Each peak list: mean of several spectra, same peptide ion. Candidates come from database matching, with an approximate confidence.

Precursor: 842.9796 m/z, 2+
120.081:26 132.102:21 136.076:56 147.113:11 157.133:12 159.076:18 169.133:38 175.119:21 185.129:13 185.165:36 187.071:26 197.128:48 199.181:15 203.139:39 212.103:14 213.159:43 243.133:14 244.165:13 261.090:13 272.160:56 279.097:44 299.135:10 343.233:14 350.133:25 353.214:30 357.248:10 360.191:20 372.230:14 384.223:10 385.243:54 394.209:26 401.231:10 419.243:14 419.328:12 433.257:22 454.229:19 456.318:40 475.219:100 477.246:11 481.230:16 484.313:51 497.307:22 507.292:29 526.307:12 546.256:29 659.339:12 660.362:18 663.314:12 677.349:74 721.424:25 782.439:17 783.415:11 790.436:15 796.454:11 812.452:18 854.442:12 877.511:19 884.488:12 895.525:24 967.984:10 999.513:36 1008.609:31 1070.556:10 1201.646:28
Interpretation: IVTGIPGGSILPVYDAL, almost certain, 99%
Modifications: none
Chemical formula: C79H129N17O23
Bond coverage: 8 of 16
Protein: Acetolactate synthase isozyme 1 large subunit (ilvB, P08142)
Protein's organism: Escherichia coli
Stretches of unproven order: I1-V2, T3-I5, P6-S9, P12-V13, Y14-D15
Marked peaks:
* 132.102 = y1
* 203.139 = y2
* 481.230 = y4
* 677.349 = y6
* 790.436 = y7
* 1201.646 = y12
* 213.159 = b2
* 484.313 = b5
* 782.439 = b9
* 895.525 = b10
* 1008.609 = b11
* 185.129 = y2-H2O
* 659.339 = y6-H2O
* 353.214 = b4-H2O
* 877.511 = b10-H2O
* 185.165 = a2
* 456.318 = a5
* 212.103 = PGG internal
* 272.160 = TGI internal
* 299.135 = PGGS internal
* 350.133 = YDA internal
* 360.191 = PVY internal
* 475.219 = PVYD internal
* 546.256 = PVYDA internal
* 136.076 = Imm-Y

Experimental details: Taxonomy: Escherichia coli. Peptides were fragmented with HCD.